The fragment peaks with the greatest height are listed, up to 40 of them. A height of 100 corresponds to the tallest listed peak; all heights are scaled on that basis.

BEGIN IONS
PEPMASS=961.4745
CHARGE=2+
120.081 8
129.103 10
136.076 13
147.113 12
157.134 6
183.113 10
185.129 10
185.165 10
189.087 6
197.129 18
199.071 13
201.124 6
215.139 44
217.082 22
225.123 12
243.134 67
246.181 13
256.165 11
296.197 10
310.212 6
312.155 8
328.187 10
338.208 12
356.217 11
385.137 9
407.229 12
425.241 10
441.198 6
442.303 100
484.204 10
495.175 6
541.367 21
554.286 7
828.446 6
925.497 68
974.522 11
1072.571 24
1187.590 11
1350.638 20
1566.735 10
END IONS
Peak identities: none
First choice: no confident match
Observed mass: 1920.934 Da

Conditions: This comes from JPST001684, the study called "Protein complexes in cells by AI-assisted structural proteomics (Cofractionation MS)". Sample organism: Bacillus subtilis subsp. subtilis str. 168. Experimental condition: strain: 168. The sample was digested using trypsin. The mass spectrometer used for acquisition was Q Exactive.